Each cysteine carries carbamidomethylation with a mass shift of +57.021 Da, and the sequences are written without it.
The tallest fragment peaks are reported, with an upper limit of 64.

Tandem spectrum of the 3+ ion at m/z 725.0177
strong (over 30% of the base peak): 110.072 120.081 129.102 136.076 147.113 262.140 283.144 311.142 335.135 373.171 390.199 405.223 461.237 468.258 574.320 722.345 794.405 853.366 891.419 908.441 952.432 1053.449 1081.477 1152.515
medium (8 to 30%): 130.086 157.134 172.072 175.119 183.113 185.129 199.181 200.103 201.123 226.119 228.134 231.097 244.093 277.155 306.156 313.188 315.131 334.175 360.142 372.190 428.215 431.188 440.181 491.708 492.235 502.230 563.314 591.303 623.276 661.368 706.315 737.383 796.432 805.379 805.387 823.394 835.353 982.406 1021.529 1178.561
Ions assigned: y1 +K at 147.113 | y2 +D at 262.140 | y3 +Q at 390.199 | y4 +A at 461.237 | y5 +L at 574.320 | y6 +Y at 737.383 | y7 +G at 794.405 | y8 +N at 908.441 | y9 +I at 1021.529 | b4 at 405.223 | b5 +W at 591.303 | b6 +M at 722.345 | b7 +T at 823.394 | b8 +E at 952.432 | b9 +E at 1081.477 | b10 +A at 1152.515 | y1-H2O at 129.102 | y1-NH3 at 130.086 | y3-H2O at 372.190 | y3-NH3 at 373.171 | y8-NH3 at 891.419 | b7-H2O at 805.379 | int AI-CO at 157.134 | int NG at 172.072 | int AI at 185.129 | int AQ at 200.103 | int IN at 228.134 | int TE at 231.097 | int QD at 244.093 | int YL at 277.155 | int PAH at 306.156 | int LAQ at 313.188 | int AQD at 315.131 | int GYL at 334.175 | int NGY at 335.135 | int TEE at 360.142 | int EAIN at 428.215 | int PAHW at 492.235 | int PAHWM at 623.276 | Imm-H at 110.072 | Imm-Y at 136.076
Candidate sequences:
1. VPAHWMTEEAINGYLAQDK [secure]
PTMs: none; Calculated mass: 2172.0310 Da; Measured neutral mass: 2172.031 Da; Order taken from the database: V1-H4

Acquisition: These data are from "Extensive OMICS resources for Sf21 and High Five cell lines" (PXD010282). Species listed for the study: Spodoptera frugiperda and Trichoplusia ni. Sample details: strain: Sf21; material: cells; extract: tryptic peptides, high pH reversed-phase prefractionated; method: MaxQuant Andromeda peak list, HCD FTMS. Protease for the digest: trypsin. Fragment peaks have been charge-reduced to 1+ wherever their charge could be determined.